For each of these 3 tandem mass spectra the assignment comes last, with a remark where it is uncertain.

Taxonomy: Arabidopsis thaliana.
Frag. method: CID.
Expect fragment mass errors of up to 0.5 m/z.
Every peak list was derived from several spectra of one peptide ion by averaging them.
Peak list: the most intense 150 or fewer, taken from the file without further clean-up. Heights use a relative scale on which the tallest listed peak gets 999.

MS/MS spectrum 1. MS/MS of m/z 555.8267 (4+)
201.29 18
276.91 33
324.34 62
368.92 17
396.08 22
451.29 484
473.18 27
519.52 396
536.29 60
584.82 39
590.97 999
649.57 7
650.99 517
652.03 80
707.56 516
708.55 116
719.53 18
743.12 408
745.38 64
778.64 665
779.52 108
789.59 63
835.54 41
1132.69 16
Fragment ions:
* 451.29 = y1
* 276.91 = y2(2+)
* 1132.69 = b7
* 650.99 = b9(2+)
* 707.56 = b10(2+)
* 743.12 = b11(2+)
* 778.64 = b12(2+)
Top hit: (itraq8)-FVTHIDDPAIAALTK(itraq8), 99%
Modifications: an iTRAQ 8-plex tag on the N-terminus and an iTRAQ 8-plex tag on K15
Intensity explained: 55%
Backbone bonds with an ion: 7 of 14
Order not fixed by the main ion series: F1-D7, P8-A9

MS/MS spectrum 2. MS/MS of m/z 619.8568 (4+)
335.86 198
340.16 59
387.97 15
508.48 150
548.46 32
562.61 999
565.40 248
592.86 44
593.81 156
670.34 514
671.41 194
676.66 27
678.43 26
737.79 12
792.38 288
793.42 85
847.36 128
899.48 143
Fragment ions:
* 670.34 = y6
* 335.86 = y6(2+)
* 562.61 = y12(3+)
* 899.48 = y13(2+)
* 340.16 = b3(2+)
* 792.38 = b4
* 847.36 = b9(2+)
* 548.46 = b2-18
* 671.41 = y6 M+1
* 793.42 = b4 M+1
Top hit: (itraq8)-C(cam)TILPQEDK(itraq8)IPAIVDR, 90%
Modifications: an iTRAQ 8-plex tag on the N-terminus, carbamidomethylation on C1 and an iTRAQ 8-plex tag on K9
Intensity explained: 80%
Backbone bonds with an ion: 4 of 15
Order not fixed by the main ion series: C1-I3, P5-K9, P11-R16

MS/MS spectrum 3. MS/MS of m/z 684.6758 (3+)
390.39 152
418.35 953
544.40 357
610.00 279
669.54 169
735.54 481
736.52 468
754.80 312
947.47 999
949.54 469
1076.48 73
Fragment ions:
* 544.40 = y6
* 669.54 = b3
* 1076.48 = b6
* 754.80 = b10(2+)
* 610.00 = y12-18(2+)
Top hit: (itraq8)-SNYFPYGIDFGGPTGR, 60%